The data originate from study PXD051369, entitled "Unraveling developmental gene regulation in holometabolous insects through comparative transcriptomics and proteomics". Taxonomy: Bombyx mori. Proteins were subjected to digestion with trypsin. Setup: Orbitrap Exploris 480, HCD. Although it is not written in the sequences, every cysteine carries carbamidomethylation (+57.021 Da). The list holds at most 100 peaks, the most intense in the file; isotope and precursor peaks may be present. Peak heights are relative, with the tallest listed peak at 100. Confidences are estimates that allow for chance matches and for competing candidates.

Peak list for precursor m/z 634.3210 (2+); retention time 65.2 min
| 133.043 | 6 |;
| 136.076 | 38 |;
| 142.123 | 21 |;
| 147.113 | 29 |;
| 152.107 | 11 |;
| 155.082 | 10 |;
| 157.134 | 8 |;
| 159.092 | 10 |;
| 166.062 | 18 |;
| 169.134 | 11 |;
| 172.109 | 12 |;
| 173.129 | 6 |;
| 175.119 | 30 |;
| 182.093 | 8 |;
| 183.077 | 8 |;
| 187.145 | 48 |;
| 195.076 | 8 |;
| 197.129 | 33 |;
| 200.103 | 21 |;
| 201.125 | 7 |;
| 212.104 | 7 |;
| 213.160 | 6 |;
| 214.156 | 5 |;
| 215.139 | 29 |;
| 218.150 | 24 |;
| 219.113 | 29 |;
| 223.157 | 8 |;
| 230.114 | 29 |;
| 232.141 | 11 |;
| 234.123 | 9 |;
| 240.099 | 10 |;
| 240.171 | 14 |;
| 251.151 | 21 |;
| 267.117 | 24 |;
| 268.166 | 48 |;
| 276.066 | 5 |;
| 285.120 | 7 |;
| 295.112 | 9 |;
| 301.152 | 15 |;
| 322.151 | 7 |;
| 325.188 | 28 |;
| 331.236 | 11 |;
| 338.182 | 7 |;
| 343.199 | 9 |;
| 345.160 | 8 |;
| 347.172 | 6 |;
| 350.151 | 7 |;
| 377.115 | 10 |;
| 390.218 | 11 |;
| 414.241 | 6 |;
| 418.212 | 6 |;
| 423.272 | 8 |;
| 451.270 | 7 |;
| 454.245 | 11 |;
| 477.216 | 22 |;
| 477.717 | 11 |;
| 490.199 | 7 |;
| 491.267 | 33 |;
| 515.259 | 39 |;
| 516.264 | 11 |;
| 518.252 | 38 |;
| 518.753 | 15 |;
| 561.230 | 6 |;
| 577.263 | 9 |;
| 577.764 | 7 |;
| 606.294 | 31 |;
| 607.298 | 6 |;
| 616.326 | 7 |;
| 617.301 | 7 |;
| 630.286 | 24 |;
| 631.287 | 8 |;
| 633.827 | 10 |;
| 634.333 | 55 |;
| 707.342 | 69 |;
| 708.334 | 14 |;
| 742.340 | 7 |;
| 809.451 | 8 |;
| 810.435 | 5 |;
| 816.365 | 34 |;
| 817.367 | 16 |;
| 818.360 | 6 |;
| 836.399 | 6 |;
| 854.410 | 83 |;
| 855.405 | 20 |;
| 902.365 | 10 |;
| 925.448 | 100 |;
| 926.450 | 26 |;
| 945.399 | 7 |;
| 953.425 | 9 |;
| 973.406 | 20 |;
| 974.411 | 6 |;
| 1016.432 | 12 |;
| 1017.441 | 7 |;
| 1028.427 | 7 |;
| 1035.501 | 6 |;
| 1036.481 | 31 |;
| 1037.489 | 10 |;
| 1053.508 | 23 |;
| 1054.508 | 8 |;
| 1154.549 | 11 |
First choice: LTQAFTDCLAK
Match confidence: 99%
Lower-ranked matches: none in contention
Mods: only the fixed ones; Molecular formula: C55H90N14O18S; Calculated mass: 1266.6278 Da; Error: -0.3 ppm; Matched intensity: 51%; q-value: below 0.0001; Residues the ladder does not order: none
Fragment matches: [(147.113, "y1"), (218.150, "y2"), (331.236, "y3"), (491.267, "y4"), (606.294, "y5"), (707.342, "y6"), (854.410, "y7"), (925.448, "y8"), (1053.508, "y9"), (1154.549, "y10"), (215.139, "b2"), (343.199, "b3"), (414.241, "b4"), (201.125, "y2-NH3"), (836.399, "y7-H2O"), (1035.501, "y9-H2O"), (1036.481, "y9-NH3"), (518.252, "y9-H2O++"), (197.129, "b2-H2O"), (325.188, "b3-H2O"), (187.145, "a2"), (172.109, "int(QA-CO)"), (200.103, "int(QA)"), (212.104, "int(TQ-H2O)"), (219.113, "int(AF)"), (230.114, "int(TQ)"), (276.066, "int(DC)"), (301.152, "int(TQA)"), (345.160, "int(CLA)"), (347.172, "int(QAF)"), (377.115, "int(TDC)"), (490.199, "int(TDCL)"), (133.043, "C(cam) immonium"), (518.753, "y9-H2O++ M+1"), (607.298, "y5 M+1"), (926.450, "y8 M+1"), (1037.489, "y9-NH3 M+1"), (1054.508, "y9 M+1")]